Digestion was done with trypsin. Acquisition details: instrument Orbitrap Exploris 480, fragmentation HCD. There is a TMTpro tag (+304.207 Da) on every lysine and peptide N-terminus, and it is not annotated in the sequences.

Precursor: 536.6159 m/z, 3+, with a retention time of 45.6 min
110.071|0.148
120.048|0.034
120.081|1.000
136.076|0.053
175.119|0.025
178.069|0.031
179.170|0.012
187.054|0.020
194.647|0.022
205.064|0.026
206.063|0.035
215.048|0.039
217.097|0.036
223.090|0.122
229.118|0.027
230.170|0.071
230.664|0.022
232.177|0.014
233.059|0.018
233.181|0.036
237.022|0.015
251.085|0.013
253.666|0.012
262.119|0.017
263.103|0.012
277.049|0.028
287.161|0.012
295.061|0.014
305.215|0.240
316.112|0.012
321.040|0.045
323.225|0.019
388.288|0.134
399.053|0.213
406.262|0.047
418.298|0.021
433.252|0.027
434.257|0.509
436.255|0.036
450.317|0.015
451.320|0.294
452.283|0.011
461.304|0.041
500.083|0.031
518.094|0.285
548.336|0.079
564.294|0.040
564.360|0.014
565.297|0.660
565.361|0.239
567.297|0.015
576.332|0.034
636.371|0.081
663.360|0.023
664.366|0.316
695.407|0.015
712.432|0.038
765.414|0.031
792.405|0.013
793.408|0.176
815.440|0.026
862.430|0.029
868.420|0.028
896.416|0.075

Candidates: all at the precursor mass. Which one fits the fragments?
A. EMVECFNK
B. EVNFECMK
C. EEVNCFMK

A, namely EMVECFNK. b and y ion matches: 9 for A, 2 for B and 2 for C.

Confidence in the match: 0.99
Peak assignments: 120.081 imm. F | 205.064 int(EC-CO) | 215.048 int(EC-H2O) | 223.090 int(CF-CO) | 229.118 int(VE) | 233.059 int(EC) | 251.085 int(CF) | 262.119 int(FN) | 305.215 tag ion | 406.262 a1 | 434.257 b1 | 451.320 y1 | 548.336 y2-NH3 | 565.297 b2 | 565.361 y2 | 636.371 a3 | 664.366 b3 | 695.407 y3-NH3 | 712.432 y3 | 765.414 a4 | 793.408 b4 | 815.440 y4 | 868.420 a5 | 896.416 b5